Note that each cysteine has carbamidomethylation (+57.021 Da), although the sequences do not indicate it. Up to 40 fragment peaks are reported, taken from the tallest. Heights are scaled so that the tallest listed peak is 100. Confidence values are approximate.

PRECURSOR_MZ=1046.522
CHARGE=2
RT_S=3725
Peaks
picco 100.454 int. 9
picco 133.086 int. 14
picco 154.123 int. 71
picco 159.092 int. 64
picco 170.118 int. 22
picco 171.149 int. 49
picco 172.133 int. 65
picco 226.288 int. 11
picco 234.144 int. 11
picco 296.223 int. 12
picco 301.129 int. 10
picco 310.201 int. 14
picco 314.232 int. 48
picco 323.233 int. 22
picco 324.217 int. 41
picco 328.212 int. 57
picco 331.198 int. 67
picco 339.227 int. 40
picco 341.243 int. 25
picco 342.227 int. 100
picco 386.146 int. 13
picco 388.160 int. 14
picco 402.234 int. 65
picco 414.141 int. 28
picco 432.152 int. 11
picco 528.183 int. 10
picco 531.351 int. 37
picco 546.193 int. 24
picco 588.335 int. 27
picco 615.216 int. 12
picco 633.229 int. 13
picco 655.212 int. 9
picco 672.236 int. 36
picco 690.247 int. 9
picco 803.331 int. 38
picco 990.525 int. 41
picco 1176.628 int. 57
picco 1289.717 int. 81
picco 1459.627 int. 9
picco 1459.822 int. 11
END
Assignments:
y2 234.144
y3 331.198
y4 402.234
y6 588.335
y10 990.525
y12 1176.628
y13 1289.717
y15 1459.822
b3 432.152
b4 546.193
b5 633.229
b6 690.247
b7 803.331
b3-H2O 414.141
b4-H2O 528.183
b5-H2O 615.216
b6-H2O 672.236
internal WN 301.129
internal SWN 388.160
imm W 159.092
Peptide: [+43.0058]-DSWNSGIISVMSALSVAPSK (prob. 0.85)
Matched intensity: 49%
Species: Mus musculus
Neutral mass: 2091.029 Da

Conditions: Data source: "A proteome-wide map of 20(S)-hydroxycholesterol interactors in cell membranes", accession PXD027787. Source organism: Mus musculus. Sample conditions: strain: NIH3T3; material: cell lysate; extract: biotinylated 20(S)-hydroxycholesterol probe pulldown. Digestion: trypsin. These are HCD spectra.